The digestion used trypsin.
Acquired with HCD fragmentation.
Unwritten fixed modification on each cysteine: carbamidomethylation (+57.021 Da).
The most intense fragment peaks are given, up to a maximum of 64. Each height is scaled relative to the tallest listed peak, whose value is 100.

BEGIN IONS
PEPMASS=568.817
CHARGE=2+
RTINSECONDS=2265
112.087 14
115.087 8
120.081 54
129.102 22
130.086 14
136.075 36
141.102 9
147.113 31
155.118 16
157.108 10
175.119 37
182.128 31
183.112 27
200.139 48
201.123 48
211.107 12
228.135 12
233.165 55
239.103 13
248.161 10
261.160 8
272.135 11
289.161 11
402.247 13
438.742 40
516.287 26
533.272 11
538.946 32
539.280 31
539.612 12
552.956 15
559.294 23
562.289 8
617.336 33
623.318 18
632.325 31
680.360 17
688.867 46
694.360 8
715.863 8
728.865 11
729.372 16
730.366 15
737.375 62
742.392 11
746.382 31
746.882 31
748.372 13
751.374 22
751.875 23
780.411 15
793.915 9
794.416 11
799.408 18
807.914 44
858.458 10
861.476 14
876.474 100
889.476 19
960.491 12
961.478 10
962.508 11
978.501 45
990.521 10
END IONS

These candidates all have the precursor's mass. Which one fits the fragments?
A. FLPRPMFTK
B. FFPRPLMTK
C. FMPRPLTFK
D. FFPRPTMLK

FLPRPMFTK, candidate A.

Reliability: strong, 95%
Peaks accounted for: 112.087 [Imm-R-NH3], 120.081 [Imm-F], 129.102 [y1-H2O], 130.086 [y1-NH3], 147.113 [y1], 233.165 [a2], 248.161 [y2], 261.160 [b2], 438.742 [y7++], 623.318 [y5], 730.366 [int. PRPMFT], 858.458 [y7-H2O], 861.476 [a7], 876.474 [y7], 889.476 [b7], 990.521 [b8]